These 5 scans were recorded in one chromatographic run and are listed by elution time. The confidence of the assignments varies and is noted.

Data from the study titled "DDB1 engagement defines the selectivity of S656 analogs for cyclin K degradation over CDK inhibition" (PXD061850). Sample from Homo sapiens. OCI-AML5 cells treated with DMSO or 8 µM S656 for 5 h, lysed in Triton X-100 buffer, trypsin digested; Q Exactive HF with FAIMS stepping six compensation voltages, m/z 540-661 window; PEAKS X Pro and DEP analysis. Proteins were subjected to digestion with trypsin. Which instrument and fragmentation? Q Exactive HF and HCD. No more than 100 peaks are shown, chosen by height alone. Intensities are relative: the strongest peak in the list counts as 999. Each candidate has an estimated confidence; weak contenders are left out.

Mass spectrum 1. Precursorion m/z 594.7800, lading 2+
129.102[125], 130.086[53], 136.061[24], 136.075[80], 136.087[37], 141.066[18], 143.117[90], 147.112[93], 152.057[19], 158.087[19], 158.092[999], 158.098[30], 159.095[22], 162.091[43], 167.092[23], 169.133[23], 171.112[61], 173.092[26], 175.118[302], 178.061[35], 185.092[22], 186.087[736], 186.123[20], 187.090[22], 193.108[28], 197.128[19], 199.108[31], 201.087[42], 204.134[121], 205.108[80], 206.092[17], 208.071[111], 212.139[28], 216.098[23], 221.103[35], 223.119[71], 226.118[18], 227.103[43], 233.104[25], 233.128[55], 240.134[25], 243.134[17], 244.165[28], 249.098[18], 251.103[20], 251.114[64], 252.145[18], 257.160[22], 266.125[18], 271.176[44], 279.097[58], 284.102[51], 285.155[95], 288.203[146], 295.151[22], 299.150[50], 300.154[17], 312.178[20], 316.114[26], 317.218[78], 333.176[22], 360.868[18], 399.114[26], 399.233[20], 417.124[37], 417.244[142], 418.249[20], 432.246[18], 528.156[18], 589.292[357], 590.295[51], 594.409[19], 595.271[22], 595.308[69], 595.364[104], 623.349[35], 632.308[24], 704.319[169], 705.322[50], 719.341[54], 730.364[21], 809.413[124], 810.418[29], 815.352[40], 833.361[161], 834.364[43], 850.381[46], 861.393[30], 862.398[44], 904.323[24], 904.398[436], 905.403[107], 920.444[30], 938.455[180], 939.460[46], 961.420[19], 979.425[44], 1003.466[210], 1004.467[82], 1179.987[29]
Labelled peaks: [(175.118, "y1"), (288.203, "y2"), (417.244, "y3"), (589.292, "y5"), (295.151, "y5++"), (704.319, "y6"), (833.361, "y7"), (904.398, "y8"), (1003.466, "y9"), (186.087, "b2"), (285.155, "b3"), (271.176, "y2-NH3"), (399.233, "y3-H2O"), (815.352, "y7-H2O"), (158.092, "a2"), (257.160, "a3"), (143.117, "int AV-CO"), (171.112, "int AV"), (173.092, "int AE-CO"), (201.087, "int AE"), (243.134, "int EL"), (300.154, "int VAE"), (316.114, "int AED"), (417.124, "int EDGD"), (159.095, "a2 isotope"), (187.090, "b2 isotope"), (418.249, "y3 isotope"), (590.295, "y5 isotope"), (705.322, "y6 isotope"), (834.364, "y7 isotope"), (905.403, "y8 isotope"), (1004.467, "y9 isotope")]
Ranked matches: {"[+57.0215]-GAVAEDGDELR": "70%", "something else": "30%"}

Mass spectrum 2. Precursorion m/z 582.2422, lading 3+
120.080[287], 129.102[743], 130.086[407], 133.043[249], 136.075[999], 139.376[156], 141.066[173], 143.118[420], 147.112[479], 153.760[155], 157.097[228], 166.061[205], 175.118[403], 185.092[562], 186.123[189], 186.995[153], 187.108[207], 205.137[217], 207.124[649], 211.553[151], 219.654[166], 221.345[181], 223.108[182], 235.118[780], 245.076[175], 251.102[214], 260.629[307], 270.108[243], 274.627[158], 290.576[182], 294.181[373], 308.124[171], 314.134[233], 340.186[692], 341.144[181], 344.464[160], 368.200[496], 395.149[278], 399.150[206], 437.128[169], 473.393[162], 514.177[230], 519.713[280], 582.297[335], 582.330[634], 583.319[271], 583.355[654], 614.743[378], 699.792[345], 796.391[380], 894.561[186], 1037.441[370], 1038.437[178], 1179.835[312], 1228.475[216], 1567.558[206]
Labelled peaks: [(147.112, "y1"), (294.181, "y2"), (1037.441, "y9"), (185.092, "b2"), (314.134, "b3"), (274.627, "b5++"), (129.102, "y1-H2O"), (130.086, "y1-NH3"), (157.097, "a2"), (120.080, "immonium F"), (133.043, "immonium C(cam)"), (1038.437, "y9 isotope")]
Ranked matches: {"[+26.0157]-TGEPHC[+57.0215]PGDEDETFK": "40%", "something else": "60%"}

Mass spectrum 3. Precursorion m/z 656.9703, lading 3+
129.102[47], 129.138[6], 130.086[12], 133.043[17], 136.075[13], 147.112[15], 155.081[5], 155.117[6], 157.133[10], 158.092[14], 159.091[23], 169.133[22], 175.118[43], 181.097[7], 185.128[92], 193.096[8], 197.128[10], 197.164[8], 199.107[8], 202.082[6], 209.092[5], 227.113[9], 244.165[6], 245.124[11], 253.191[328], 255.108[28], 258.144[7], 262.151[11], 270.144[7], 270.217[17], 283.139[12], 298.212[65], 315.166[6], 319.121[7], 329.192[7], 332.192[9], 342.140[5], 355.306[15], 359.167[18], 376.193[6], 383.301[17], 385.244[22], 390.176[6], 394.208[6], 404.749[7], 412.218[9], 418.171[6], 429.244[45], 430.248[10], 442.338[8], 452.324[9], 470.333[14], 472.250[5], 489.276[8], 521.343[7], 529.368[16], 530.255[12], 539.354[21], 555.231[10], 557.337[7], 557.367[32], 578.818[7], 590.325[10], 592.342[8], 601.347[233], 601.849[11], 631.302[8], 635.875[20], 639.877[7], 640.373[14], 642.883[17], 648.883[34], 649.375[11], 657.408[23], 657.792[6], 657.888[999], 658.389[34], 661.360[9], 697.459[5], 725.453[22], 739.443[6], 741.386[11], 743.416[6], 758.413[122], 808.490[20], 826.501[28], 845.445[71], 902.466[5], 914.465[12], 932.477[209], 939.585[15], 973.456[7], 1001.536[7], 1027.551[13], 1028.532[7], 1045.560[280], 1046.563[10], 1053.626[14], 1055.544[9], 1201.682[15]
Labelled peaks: [(147.112, "y1"), (332.192, "y3"), (429.244, "y4"), (557.337, "y5"), (743.416, "y6"), (255.108, "b2"), (418.171, "b3"), (555.231, "b4"), (129.102, "y1-H2O"), (130.086, "y1-NH3"), (258.144, "y2-NH3"), (315.166, "y3-NH3"), (412.218, "y4-NH3"), (227.113, "a2"), (390.176, "a3"), (133.043, "immonium C(cam)"), (136.075, "immonium Y"), (159.091, "immonium W"), (430.248, "y4 isotope")]
Ranked matches: {"[+26.0157]-NNYHPVEDAC[+57.0215]WKPGQK": "40%", "something else": "60%"}

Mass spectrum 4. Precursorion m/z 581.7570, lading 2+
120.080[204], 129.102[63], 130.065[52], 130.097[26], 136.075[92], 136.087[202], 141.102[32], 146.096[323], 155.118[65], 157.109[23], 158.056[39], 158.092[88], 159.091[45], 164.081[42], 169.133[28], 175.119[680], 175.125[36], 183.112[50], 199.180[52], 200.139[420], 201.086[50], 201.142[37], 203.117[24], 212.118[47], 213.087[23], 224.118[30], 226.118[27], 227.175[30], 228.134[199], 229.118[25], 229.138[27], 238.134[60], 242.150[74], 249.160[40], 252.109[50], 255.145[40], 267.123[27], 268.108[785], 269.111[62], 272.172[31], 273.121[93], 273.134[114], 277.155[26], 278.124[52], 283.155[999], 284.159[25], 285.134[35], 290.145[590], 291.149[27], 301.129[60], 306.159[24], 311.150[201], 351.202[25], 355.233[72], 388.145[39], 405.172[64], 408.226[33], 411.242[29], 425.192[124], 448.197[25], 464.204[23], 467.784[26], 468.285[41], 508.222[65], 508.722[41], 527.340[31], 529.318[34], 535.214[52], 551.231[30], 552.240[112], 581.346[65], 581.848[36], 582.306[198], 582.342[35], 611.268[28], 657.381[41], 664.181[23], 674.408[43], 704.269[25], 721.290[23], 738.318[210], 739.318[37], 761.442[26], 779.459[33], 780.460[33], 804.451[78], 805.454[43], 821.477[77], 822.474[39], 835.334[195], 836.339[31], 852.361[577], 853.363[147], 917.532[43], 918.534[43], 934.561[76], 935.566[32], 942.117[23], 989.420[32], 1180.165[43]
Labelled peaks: [(175.119, "y1"), (290.145, "y2"), (405.172, "y3"), (552.240, "y4"), (738.318, "y5"), (852.361, "y6"), (989.420, "y7"), (311.150, "b2"), (425.192, "b3"), (611.268, "b4"), (157.109, "y1-H2O"), (158.092, "y1-NH3"), (273.121, "y2-NH3"), (388.145, "y3-NH3"), (535.214, "y4-NH3"), (268.108, "y4-NH3++"), (721.290, "y5-NH3"), (835.334, "y6-NH3"), (146.096, "a1"), (283.155, "a2"), (252.109, "int HN"), (273.134, "int NW-CO"), (301.129, "int NW"), (448.197, "int NWF"), (120.080, "immonium F"), (159.091, "immonium W"), (284.159, "a2 isotope"), (291.149, "y2 isotope"), (739.318, "y5 isotope"), (836.339, "y6-NH3 isotope"), (853.363, "y6 isotope")]
Ranked matches: {"[+26.0157]-FHNWFDDR": "85%", "something else": "15%"}
PTMs: an acetaldehyde adduct on the N-terminus; Matched intensity: 62%; Residues the ladder does not order: none

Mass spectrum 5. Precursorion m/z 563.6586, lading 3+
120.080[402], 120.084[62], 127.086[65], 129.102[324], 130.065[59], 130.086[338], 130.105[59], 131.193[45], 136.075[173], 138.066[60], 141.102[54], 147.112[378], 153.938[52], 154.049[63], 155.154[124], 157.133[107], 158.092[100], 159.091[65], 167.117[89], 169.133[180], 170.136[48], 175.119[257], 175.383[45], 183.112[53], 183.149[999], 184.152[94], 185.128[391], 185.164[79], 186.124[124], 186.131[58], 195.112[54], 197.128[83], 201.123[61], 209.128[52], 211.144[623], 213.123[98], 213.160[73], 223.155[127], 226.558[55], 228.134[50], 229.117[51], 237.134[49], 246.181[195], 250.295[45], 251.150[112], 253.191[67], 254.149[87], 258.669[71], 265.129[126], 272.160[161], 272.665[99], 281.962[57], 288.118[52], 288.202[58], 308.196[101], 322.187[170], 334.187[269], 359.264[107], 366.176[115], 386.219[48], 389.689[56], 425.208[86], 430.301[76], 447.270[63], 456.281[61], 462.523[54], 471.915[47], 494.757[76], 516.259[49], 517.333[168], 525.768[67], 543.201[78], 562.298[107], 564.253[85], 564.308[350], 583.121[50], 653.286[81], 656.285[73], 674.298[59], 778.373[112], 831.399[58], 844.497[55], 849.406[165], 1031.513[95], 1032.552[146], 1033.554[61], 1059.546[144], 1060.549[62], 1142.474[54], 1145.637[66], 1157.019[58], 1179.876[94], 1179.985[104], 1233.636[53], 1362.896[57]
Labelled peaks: [(147.112, "y1"), (246.181, "y2"), (359.264, "y3"), (430.301, "y4"), (517.333, "y5"), (1032.552, "y10"), (1145.637, "y11"), (211.144, "b2"), (308.196, "b3"), (494.757, "b9++"), (1059.546, "b10"), (129.102, "y1-H2O"), (130.086, "y1-NH3"), (183.149, "a2"), (254.149, "int AIS-H2O"), (272.160, "int AIS"), (288.118, "int SEA"), (334.187, "int PVH"), (366.176, "int HID"), (447.270, "int PVHI"), (562.298, "int PVHID"), (130.105, "y1-H2O isotope"), (184.152, "a2 isotope"), (1033.554, "y10 isotope"), (1060.549, "b10 isotope")]
Ranked matches: {"[+26.0157]-IAPVHIDSEAISALVK": "85%", "something else": "15%"}
PTMs: an acetaldehyde adduct on the N-terminus; Matched intensity: 43%; Residues the ladder does not order: I1-A2, V4-H5, D7-E9